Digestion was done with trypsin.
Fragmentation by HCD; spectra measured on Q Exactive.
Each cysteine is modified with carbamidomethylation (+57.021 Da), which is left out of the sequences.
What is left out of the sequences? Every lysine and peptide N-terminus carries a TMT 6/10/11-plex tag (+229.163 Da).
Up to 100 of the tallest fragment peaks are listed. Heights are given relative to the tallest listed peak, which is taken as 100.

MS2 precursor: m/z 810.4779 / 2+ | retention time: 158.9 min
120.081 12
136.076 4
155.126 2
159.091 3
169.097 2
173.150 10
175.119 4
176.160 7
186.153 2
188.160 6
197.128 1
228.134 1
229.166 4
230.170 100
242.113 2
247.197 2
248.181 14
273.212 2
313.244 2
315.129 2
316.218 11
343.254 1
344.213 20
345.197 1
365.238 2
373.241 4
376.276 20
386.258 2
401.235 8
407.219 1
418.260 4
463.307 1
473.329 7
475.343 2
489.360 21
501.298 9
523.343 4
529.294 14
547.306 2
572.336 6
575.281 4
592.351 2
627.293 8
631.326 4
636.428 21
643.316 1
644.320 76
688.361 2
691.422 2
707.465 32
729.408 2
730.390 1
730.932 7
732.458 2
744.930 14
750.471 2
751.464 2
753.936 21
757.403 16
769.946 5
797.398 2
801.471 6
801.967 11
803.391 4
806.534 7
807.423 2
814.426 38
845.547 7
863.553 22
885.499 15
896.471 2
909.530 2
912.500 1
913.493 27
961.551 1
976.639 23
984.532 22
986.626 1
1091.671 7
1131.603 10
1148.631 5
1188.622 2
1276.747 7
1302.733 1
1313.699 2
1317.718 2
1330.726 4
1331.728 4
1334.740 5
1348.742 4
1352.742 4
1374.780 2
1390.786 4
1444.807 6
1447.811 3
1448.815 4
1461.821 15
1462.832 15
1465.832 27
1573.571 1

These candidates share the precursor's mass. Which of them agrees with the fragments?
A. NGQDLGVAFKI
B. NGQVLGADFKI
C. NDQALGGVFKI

Answer A: NGQDLGVAFKI. Counting the matched b and y ions gives 18 for A, 11 for B and 7 for C.

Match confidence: 0.99
Explained peaks: 120.081 imm F, 228.134 int GVA, 230.170 tag ion, 316.218 a1+, 344.213 b1+, 373.241 a2+, 401.235 b2+, 489.360 y2+, 501.298 a3+, 529.294 b3+, 627.293 b4-NH3+, 636.428 y3+, 644.320 b4+, 707.465 y4+, 729.408 a5+, 744.930 b10++, 757.403 b5+, 797.398 b6-NH3+, 801.471 precursor-H2O++, 801.967 precursor-NH3++, 806.534 y5+, 814.426 b6+, 863.553 y6+, 885.499 a7+, 896.471 b7-NH3+, 913.493 b7+, 976.639 y7+, 984.532 b8+, 1091.671 y8+, 1131.603 b9+, 1276.747 y10+